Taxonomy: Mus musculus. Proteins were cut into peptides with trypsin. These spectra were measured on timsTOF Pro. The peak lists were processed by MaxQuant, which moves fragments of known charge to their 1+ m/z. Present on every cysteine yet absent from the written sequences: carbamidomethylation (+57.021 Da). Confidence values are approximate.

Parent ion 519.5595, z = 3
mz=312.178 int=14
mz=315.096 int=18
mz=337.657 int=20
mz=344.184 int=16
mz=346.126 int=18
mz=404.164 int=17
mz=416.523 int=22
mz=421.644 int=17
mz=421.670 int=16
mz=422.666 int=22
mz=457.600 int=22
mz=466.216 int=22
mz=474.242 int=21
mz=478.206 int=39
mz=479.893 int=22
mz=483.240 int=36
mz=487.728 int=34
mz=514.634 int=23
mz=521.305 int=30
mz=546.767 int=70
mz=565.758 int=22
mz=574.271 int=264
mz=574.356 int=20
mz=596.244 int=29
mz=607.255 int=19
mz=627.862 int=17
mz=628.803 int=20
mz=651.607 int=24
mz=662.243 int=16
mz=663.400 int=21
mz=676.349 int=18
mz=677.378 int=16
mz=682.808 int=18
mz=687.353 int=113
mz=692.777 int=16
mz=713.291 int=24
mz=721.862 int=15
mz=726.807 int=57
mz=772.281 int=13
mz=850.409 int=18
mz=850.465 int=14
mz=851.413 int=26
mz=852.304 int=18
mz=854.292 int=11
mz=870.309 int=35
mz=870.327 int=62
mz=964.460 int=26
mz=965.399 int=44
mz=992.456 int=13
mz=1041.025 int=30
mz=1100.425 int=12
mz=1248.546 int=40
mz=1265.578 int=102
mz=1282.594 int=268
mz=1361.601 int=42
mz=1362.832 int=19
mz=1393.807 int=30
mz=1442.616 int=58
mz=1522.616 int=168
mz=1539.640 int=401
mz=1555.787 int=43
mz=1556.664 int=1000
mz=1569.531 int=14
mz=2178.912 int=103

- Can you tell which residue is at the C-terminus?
  R, arginine.

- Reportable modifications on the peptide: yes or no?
  Reportable modification: yes; oxidation to kynurenine on W3.

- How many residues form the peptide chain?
  It contains 11 residues.

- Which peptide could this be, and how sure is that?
  NCW(kyn)QNYLDFHR - highly likely

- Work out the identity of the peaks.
  m/z 312.178: y2
m/z 344.184: y5(2+)
m/z 546.767: y8(2+)
m/z 574.271: y4
m/z 596.244: internal-W(kyn)QNY
m/z 687.353: y5
m/z 713.291: y10-NH3(2+)
m/z 850.409: y6
m/z 852.304: b6-H2O
m/z 870.327: b6
m/z 964.460: y7
m/z 965.399: b7-H2O
m/z 1265.578: y9-NH3
m/z 1282.594: y9
m/z 1442.616: y10
m/z 1556.664: prec

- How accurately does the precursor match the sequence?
  Theory gives m/z 519.5615; the error is then -3.8 ppm.

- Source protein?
  Cytochrome c oxidase subunit 6B1 (Cox6b1, P56391), residues 29 to 39.

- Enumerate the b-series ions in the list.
  b6.

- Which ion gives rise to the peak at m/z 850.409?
  The peak at m/z 850.409 belongs to y6, i.e. the last 6 residues (YLDFHR), charge 1+.